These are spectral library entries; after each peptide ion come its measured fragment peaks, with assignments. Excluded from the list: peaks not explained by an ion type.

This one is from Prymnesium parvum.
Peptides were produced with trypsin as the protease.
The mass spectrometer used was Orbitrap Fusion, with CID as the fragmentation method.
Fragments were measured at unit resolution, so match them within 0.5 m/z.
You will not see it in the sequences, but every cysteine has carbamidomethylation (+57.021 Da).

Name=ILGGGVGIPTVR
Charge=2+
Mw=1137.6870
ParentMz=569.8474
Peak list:
175.1, 3 "y1"
199.2, 13 "a2"
227.3, 13 "b2"
284.2, 3 "b3"
341.3, 3 "b4"
370.2, 4 "a5"
398.3, 4 "b5"
456.8, 5 "y10²⁺"
469.4, 18 "a6"
472.3, 100 "y4"
479.4, 4 "b6-H2O"
497.4, 47 "b6"
513.3, 6 "y11²⁺"
526.4, 3 "a7"
536.3, 5 "b7-H2O"
554.3, 11 "b7"
560.8, 23 "precursor-H2O²⁺"
585.4, 12 "y5"
639.4, 8 "a8"
642.4, 96 "y6"
649.4, 15 "b8-H2O"
667.4, 49 "b8"
741.5, 9 "y7"
798.5, 8 "y8"
855.6, 6 "y9"
912.6, 70 "y10"
$$$$
Conf.: firm

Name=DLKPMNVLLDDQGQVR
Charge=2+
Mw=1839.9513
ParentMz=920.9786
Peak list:
442.2, 3 "y4-NH3"
459.4, 4 "y4"
569.3, 3 "y5-H2O"
585.3, 3 "b5"
587.3, 30 "y5"
588.3, 5 "y5 iso1"
702.4, 24 "y6"
703.2, 3 "y6 iso1"
742.9, 10 "y13²⁺"
798.4, 10 "b7"
807.1, 16 "y14²⁺"
817.4, 20 "y7"
818.5, 6 "y7 iso1"
863.5, 36 "y15²⁺"
911.5, 6 "b8"
911.9, 12 "precursor-H2O²⁺"
930.4, 12 "y8"
931.5, 7 "y8 iso1"
1043.6, 21 "y9"
1044.6, 10 "y9 iso1"
1139.5, 13 "b10"
1140.5, 4 "b10 iso1"
1254.7, 16 "b11"
1255.6, 8 "b11 iso1"
1256.7, 9 "y11"
1257.6, 3 "y11 iso1"
1484.8, 100 "y13"
1485.8, 62 "y13 iso1"
$$$$
Conf.: firm

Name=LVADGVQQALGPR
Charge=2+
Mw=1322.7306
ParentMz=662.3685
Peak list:
213.2, 12 "b2"
272.2, 21 "y2"
312.2, 18 "y3-NH3"
329.2, 100 "y3"
399.2, 18 "b4"
442.3, 41 "y4"
513.4, 24 "y5"
555.4, 26 "b6"
556.3, 46 "y11²⁺"
641.4, 33 "y6"
653.3, 71 "precursor-H2O²⁺"
683.4, 13 "b7"
769.5, 63 "y7"
770.5, 21 "y7 iso1"
811.4, 11 "b8"
882.4, 13 "b9"
925.6, 17 "y9"
995.6, 73 "b10"
996.5, 25 "b10 iso1"
1040.6, 18 "y10"
1052.6, 17 "b11"
1111.6, 25 "y11"
1112.5, 13 "y11 iso1"
$$$$
Conf.: firm